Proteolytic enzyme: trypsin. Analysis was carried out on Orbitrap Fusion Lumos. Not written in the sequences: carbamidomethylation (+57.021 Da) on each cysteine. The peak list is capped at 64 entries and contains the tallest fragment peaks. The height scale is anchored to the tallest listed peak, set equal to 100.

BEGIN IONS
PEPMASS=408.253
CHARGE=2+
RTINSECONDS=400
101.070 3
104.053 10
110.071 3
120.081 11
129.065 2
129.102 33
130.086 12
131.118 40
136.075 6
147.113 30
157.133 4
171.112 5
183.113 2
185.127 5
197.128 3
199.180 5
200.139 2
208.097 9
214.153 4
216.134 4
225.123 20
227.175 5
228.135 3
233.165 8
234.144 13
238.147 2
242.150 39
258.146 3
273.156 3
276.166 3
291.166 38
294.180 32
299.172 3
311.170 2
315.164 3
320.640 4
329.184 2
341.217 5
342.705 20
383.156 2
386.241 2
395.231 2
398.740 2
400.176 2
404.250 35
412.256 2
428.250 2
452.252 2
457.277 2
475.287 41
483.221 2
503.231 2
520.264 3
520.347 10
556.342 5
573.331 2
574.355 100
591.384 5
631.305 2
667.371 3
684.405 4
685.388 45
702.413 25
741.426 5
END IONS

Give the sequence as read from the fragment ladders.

At charge 2+, a precursor m/z of 408.253 gives a neutral mass of 814.491 Da.

Take water plus a proton (19.018) as the start and read the y series from the C-terminus:
y1 147.113: +128.095 = K
y2 234.144: +87.031 = S
y3 291.166: +57.022 = G
y4 404.250: +113.084 = L/I
y5 475.287: +71.037 = A
y6 574.355: +99.068 = V
y7 702.413: +128.058 = Q
Going from the last y ion to the whole peptide (MH+): 113.09 = L/I

b ions, from the N-terminus, starting at a proton (1.007):
b2 242.150: +241.143 = a gap that fits L/I + Q (order open)
b3 341.217: +99.067 = V
b4 412.256: +71.039 = A

The peptide matched here is LQVALGSK; its mass is calculated as 814.491 Da. Caveat: nothing in these steps tells L from I.

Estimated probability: 99%
Annotation:
y6 574.355
y7-NH3 685.388
y5 475.287
b2 242.150
y3 291.166
y4 404.250
y1-H2O 129.102
y1 147.113
y7 702.413
y7-H2O++ 342.705
b2-NH3 225.123
y2 234.144
y1-NH3 130.086
b3 341.217
internal-AL 185.127
y6-H2O 556.342
internal-VA 171.112
y7-H2O 684.405
a2 214.153
internal-AL-CO 157.133
y2-H2O 216.134
y3-H2O 273.156
internal-LGS 258.146
internal-QVA 299.172
imm(Q) 101.070
internal-QV 228.135
internal-ALGS 329.184
y5-H2O 457.277
b4 412.256
b4-NH3 395.231
y4-H2O 386.241
internal-QV-CO 200.139
y5++ 238.147